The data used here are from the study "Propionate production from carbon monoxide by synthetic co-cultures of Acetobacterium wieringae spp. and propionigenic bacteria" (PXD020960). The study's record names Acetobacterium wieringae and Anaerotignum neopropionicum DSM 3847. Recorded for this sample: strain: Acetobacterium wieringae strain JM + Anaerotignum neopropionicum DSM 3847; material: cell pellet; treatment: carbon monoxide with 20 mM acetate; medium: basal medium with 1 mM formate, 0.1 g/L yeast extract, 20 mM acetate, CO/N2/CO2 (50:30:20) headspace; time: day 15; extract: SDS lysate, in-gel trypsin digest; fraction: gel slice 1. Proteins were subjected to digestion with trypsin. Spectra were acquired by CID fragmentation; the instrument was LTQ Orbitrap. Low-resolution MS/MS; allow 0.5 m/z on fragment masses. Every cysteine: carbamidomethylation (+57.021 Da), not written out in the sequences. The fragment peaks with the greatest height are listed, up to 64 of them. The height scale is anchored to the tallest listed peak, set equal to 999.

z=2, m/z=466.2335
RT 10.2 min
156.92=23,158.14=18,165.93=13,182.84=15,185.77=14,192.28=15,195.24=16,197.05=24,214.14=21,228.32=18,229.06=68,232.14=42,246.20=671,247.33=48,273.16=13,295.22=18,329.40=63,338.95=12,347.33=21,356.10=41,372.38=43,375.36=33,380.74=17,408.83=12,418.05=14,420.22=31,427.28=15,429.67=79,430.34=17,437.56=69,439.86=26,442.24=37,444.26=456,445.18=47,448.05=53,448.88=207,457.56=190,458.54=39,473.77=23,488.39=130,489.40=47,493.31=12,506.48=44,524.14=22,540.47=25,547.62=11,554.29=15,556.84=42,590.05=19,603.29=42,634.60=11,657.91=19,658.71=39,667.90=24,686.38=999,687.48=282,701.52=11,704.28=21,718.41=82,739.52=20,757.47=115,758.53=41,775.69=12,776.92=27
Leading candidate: GRDDIEAR
Confidence in the match: secure, 99%
Other possibilities: none in contention
Mods: none
Calculated mass: 930.4519 Da
Precursor mass error: +0.6 ppm
Intensity explained: 67%
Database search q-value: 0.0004
From protein: Aldehyde-alcohol dehydrogenase (adhE, A0A136WFY6)
Location: 710-717
Taxon: Anaerotignum neopropionicum
Specificity: one end was not made by the enzyme
Matched peaks: b6 at 686.38, y2 at 246.20, b4 at 444.26, b6 iso1 at 687.48, precursor-18^2+ at 457.56, y4 at 488.39, b7 at 757.47, y6 at 718.41, y4 iso1 at 489.40, b4 iso1 at 445.18, y5 at 603.29, b7 iso1 at 758.53, y3 at 375.36, b2 at 214.14